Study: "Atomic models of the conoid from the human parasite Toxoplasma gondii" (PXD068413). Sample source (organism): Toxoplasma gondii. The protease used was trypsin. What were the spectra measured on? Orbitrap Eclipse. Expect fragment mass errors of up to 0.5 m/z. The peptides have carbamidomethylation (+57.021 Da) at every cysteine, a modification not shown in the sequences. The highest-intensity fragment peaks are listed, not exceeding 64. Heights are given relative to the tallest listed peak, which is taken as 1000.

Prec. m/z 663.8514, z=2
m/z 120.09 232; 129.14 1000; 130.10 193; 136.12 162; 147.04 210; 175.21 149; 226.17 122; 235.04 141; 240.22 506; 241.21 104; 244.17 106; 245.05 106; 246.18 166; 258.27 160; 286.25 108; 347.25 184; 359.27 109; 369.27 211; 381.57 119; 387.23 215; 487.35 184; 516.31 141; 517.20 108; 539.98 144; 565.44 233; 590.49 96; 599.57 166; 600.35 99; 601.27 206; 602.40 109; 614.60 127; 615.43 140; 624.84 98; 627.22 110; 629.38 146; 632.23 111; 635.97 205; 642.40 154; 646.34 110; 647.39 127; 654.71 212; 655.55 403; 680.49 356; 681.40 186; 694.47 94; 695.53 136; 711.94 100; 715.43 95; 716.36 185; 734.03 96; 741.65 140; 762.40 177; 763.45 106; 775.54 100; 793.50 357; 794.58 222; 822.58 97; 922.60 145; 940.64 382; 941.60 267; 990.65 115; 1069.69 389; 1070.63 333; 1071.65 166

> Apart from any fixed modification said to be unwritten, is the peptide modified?
No, there is none to report.

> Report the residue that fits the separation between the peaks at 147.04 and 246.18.
The gap equals 99.14 and corresponds to valine (V), which has a residue mass of 99.07.

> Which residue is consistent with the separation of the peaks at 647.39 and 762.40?
Difference 115.01, in line with aspartate (D) (residue mass 115.03).

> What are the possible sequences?
EKEFLDAFTVK - 99%

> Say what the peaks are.
120.09 = immonium F, 129.14 = y(1)-H2O, 147.04 = y(1), 240.22 = b(2)-H2O, 246.18 = y(2), 258.27 = b(2), 347.25 = y(3), 359.27 = a(3), 369.27 = b(3)-H2O, 387.23 = b(3), 516.31 = b(4)-H2O, 565.44 = y(5), 599.57 = y(10)²⁺, 629.38 = b(5)-H2O, 647.39 = b(5), 680.49 = y(6), 681.40 = y(6) isotope, 762.40 = b(6), 763.45 = b(6) isotope, 793.50 = y(7), 794.58 = y(7) isotope, 922.60 = y(8)-H2O, 940.64 = y(8), 941.60 = y(8) isotope, 1069.69 = y(9), 1070.63 = y(9) isotope

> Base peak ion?
m/z 129.14 is assigned as y(1)-H2O, that is, the last residue (K), charge 1+ after loss of water.

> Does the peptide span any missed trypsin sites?
Total missed: 1 (after K2).

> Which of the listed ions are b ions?
b2, b3, b5 and b6.

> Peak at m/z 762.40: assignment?
What appears at m/z 762.40 is b(6), namely the first 6 residues (EKEFLD), charge 1+.